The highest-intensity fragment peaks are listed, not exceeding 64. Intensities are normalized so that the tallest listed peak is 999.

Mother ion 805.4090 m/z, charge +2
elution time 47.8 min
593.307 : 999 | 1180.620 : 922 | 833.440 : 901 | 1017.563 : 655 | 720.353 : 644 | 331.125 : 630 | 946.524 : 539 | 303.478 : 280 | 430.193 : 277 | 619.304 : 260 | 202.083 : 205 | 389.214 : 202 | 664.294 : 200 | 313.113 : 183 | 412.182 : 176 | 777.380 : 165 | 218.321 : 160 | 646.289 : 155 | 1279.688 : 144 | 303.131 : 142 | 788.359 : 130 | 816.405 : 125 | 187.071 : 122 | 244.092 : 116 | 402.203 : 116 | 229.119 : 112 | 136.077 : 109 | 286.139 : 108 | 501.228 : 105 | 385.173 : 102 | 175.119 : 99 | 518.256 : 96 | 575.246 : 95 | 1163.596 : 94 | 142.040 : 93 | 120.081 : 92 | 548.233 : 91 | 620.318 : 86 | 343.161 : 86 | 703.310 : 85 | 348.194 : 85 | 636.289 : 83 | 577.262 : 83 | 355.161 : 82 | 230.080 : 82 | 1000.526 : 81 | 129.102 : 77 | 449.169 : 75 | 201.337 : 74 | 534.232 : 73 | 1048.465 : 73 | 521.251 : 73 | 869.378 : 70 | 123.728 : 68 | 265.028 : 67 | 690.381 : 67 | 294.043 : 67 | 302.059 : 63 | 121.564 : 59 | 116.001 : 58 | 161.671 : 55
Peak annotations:
* 389.214 = y3+
* 518.256 = y4+
* 619.304 = y5+
* 720.353 = y6+
* 833.440 = y7+
* 946.524 = y8+
* 1017.563 = y9+
* 1180.620 = y10+
* 1279.688 = y11+
* 202.083 = b3+
* 331.125 = b4+
* 430.193 = b5+
* 664.294 = b7+
* 777.380 = b8+
* 129.102 = y1-H2O+
* 501.228 = y4-NH3+
* 816.405 = y7-NH3+
* 1000.526 = y9-NH3+
* 1163.596 = y10-NH3+
* 313.113 = b4-H2O+
* 412.182 = b5-H2O+
* 575.246 = b6-H2O+
* 646.289 = b7-H2O+
* 303.131 = a4+
* 187.071 = internal-GE
* 229.119 = internal-EV
* 244.092 = internal-EN
* 286.139 = internal-GEV
* 343.161 = internal-GGEV
* 348.194 = internal-YAI
* 136.077 = immonium Y
Putative peptide: SGGEVYAILTTENQK
Assignment confidence: high
Modified residues: none
Chemical formula: C69H112N18O26
Theoretical neutral mass: 1608.7995 Da
Intensity explained: 68%
Bond coverage: 10 of 14
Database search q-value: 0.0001
Protein: TBC1 domain family member 15 (Tbc1d15-17, Q9VPL5)
Residues: 204-218
Species: Drosophila melanogaster

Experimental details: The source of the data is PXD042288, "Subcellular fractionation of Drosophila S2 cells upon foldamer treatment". The biological source of the sample is Drosophila melanogaster. Cells were separated with a subcellular protein fractionation kit with an adapted MNase step, then digested by iST with SP3. Peptides were run on nanoLC C18 with a 50-min gradient and DDA on a Q Exactive HF or Orbitrap Exploris 480. Conditions of this sample: material: cultured cells; medium: Schneider's Drosophila medium; time: 48 h. The sample was digested using trypsin. MS instrument: Q Exactive HF | fragmentation: HCD.